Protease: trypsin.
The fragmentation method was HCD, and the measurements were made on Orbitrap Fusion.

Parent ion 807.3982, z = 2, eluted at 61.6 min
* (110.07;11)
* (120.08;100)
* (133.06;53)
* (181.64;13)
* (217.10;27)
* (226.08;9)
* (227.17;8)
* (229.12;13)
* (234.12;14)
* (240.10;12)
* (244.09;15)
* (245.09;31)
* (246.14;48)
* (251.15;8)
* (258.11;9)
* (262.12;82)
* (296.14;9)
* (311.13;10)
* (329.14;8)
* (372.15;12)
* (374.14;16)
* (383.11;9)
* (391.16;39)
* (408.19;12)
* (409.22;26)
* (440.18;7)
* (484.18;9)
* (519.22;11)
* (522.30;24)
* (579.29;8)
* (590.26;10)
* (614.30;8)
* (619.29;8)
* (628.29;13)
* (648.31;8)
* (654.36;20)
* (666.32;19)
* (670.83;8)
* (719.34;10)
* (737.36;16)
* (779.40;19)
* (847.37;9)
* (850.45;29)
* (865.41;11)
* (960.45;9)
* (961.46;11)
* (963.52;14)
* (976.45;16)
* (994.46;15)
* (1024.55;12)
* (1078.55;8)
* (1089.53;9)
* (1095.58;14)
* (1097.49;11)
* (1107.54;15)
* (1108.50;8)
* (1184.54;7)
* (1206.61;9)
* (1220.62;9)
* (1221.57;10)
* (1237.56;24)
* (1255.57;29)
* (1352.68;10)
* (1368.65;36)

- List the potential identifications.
  FNEQAEQIHSAIIN [99%]

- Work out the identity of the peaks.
  110.07 [immonium H], 120.08 [immonium F], 133.06 [y1], 226.08 [NE-H2O internal], 227.17 [II internal], 229.12 [y2-NH3], 234.12 [a2], 240.10 [EQ-H2O internal], 244.09 [NE internal], 245.09 [b2-NH3], 246.14 [y2], 251.15 [IH internal], 258.11 [EQ internal], 262.12 [b2], 296.14 [HSA internal], 311.13 [EQA-H2O internal], 329.14 [EQA internal], 372.15 [NEQ internal], 374.14 [b3-NH3], 391.16 [b3], 409.22 [IHSA internal], 519.22 [b4], 590.26 [b5], 619.29 [b11-H2O++], 628.29 [b11++], 654.36 [y6], 847.37 [b7], 960.45 [b8], 1024.55 [y9], 1078.55 [y10-NH3], 1095.58 [y10], 1097.49 [b9], 1184.54 [b10], 1206.61 [y11-NH3], 1237.56 [b11-H2O], 1255.57 [b11], 1352.68 [y12], 1368.65 [b12]